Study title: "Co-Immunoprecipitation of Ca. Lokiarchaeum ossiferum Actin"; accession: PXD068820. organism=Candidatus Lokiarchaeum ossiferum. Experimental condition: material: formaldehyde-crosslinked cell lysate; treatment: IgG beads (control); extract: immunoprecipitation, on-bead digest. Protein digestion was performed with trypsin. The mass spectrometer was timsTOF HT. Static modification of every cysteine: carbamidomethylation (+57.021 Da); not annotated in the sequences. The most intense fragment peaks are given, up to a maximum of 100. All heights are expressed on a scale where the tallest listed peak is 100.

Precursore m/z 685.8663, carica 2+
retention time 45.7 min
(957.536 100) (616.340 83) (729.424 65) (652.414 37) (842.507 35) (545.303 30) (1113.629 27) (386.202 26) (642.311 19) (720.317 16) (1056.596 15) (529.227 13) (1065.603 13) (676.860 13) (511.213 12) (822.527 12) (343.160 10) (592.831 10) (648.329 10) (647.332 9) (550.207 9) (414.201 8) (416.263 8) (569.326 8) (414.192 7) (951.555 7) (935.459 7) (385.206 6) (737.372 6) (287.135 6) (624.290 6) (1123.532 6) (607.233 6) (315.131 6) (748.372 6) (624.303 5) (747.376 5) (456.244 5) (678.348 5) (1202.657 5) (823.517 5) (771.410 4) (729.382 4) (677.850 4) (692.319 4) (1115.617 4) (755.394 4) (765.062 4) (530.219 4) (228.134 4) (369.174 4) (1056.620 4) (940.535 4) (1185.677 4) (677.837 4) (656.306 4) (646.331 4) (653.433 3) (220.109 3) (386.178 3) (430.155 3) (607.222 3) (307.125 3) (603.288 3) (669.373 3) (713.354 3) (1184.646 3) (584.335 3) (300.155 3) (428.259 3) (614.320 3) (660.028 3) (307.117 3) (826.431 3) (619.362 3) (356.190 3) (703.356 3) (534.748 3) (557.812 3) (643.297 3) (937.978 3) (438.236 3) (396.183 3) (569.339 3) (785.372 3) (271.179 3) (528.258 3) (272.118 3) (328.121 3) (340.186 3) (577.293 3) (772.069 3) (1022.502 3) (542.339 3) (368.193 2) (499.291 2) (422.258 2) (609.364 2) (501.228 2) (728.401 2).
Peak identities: {"y5+": 616.340, "y6+": 729.424, "y7+": 842.507, "y8+": 957.536, "b3+": 343.160, "b4+": 414.201, "b5+": 529.227, "b6+": 642.311, "b7+": 755.394, "b4-H2O+": 396.183, "b5-H2O+": 511.213, "b6-H2O+": 624.303, "a4+": 386.202, "a5+": 501.228, "prec-H2O++": 676.860, "int. LN": 228.134, "int. DIA": 300.155, "int. LNQ": 356.190, "int. N[Deamidated]ILN": 456.244}
Candidate: NDIAN[Deamidated]ILNQINK
Chance of being right: 70%
Other contenders: none found
Observed mass: 1369.718 Da